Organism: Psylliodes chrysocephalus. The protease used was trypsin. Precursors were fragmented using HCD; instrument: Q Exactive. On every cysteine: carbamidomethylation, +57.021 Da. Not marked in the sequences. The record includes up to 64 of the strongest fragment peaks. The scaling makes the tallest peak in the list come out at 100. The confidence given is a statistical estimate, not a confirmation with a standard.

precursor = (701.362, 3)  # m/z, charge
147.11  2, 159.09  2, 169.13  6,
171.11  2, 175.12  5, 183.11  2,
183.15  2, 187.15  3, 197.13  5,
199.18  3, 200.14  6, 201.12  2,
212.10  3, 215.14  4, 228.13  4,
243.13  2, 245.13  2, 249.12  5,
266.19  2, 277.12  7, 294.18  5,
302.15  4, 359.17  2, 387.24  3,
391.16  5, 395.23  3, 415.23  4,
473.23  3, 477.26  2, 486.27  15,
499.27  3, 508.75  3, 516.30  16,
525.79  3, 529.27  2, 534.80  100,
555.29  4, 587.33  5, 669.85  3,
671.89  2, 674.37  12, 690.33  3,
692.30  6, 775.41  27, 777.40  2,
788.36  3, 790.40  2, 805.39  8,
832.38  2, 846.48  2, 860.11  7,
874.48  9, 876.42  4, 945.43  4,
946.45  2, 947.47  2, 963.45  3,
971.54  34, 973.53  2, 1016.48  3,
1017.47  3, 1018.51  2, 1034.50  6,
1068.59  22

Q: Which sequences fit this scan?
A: FENPFGLASAPPVTSAPMIR
Posterior probability: 99%
Alternatives: n/a

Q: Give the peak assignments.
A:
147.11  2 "none", 159.09  2 "none", 169.13  6 "PV-CO internal",
171.11  2 "GL internal", 175.12  5 "y1+", 183.11  2 "VT-H2O internal",
183.15  2 "none", 187.15  3 "none", 197.13  5 "PV internal",
199.18  3 "none", 200.14  6 "none", 201.12  2 "VT internal",
212.10  3 "NP internal", 215.14  4 "none", 228.13  4 "none",
243.13  2 "none", 245.13  2 "PF internal", 249.12  5 "a2+",
266.19  2 "none", 277.12  7 "b2+", 294.18  5 "PPV internal",
302.15  4 "PFG internal", 359.17  2 "NPF internal", 387.24  3 "none",
391.16  5 "b3+", 395.23  3 "PPVT internal", 415.23  4 "PFGL internal",
473.23  3 "none", 477.26  2 "y9-H2O++", 486.27  15 "y9++",
499.27  3 "y4-NH3+", 508.75  3 "none", 516.30  16 "y4+",
525.79  3 "y10-H2O++", 529.27  2 "none", 534.80  100 "y10++",
555.29  4 "none", 587.33  5 "y5+", 669.85  3 "none",
671.89  2 "none", 674.37  12 "y6+", 690.33  3 "none",
692.30  6 "b6+", 775.41  27 "y7+", 777.40  2 "a7+",
788.36  3 "b7-NH3+", 790.40  2 "none", 805.39  8 "b7+",
832.38  2 "none", 846.48  2 "none", 860.11  7 "none",
874.48  9 "y8+", 876.42  4 "b8+", 945.43  4 "none",
946.45  2 "none", 947.47  2 "none", 963.45  3 "b9+",
971.54  34 "y9+", 973.53  2 "none", 1016.48  3 "b10-H2O+",
1017.47  3 "b10-NH3+", 1018.51  2 "none", 1034.50  6 "b10+",
1068.59  22 "y10+"